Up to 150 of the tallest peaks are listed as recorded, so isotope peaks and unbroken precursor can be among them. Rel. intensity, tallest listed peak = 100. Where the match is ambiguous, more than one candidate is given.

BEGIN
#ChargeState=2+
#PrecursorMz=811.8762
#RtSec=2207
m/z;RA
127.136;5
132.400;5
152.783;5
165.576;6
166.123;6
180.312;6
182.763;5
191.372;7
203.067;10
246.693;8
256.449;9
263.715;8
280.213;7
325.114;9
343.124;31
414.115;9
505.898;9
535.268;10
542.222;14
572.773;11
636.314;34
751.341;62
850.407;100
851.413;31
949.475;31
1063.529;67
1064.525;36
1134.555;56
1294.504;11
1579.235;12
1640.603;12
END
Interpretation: SDGTQANVVDTMQTR
Reliability: secure
Modified residues: none | Calculated mass: 1621.7366 Da | Mass error: +0.8 ppm | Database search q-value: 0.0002 | Source protein: 2-methylisocitrate lyase (prpB, A0A2K8U1W3) | Protein positions: 255-269 | Organism: Candidatus Thiodictyon | Observed mass: 1621.738 Da | Residues whose order the peaks leave open: S1-D2, G3-Q5, M12-R15
Peak assignments: 535.27 -> y4; 636.31 -> y5; 751.34 -> y6; 850.41 -> y7; 949.48 -> y8; 1063.53 -> y9; 1134.56 -> y10; 203.07 -> b2; 343.12 -> b4-H2O; 542.22 -> b6-H2O; 851.41 -> y7 isotope; 1064.53 -> y9 isotope

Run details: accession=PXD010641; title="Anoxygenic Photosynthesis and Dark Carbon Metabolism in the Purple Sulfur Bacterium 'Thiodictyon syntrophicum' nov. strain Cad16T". Sample species: Candidatus Thiodictyon syntrophicum str. Cad16. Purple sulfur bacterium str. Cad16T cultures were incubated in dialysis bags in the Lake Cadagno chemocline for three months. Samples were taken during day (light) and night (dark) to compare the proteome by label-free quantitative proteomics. The sample: strain: Cad16T; genome: GCA_002813775.1; material: cells from in situ dialysis bag culture; medium: autotrophic Pfennig's medium II; setting: Lake Cadagno chemocline, in situ. Digestion of the proteins employed trypsin. Fragment spectra were generated by HCD and measured on Q Exactive.